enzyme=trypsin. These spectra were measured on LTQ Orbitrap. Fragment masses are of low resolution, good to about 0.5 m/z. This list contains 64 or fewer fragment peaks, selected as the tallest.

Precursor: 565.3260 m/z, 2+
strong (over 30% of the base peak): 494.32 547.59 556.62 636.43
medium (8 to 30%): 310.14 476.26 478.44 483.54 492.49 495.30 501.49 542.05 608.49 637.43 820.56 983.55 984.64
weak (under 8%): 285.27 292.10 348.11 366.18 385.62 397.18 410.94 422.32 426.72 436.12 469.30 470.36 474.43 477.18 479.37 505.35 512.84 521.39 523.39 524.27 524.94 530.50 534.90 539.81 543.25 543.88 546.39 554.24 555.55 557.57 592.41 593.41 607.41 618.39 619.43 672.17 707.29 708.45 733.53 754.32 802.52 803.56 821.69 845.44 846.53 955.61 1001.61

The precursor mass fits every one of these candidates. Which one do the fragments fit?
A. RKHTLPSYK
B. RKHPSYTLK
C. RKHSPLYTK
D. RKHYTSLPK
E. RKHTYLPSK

Answer: A

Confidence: 98%
Matched peaks: 285.27 b2, 310.14 y2, 397.18 y3, 422.32 b3, 476.26 y4-18, 478.44 y8-18(2+), 492.49 b8(2+), 494.32 y4, 495.30 y4 M+1, 505.35 b4-18, 523.39 b4, 556.62 precursor-18(2+), 607.41 y5, 608.49 a5, 618.39 b5-18, 636.43 b5, 637.43 b5 M+1, 708.45 y6, 733.53 b6, 802.52 b7-18, 820.56 b7, 821.69 b7 M+1, 845.44 y7, 846.53 y7 M+1, 983.55 b8, 984.64 b8 M+1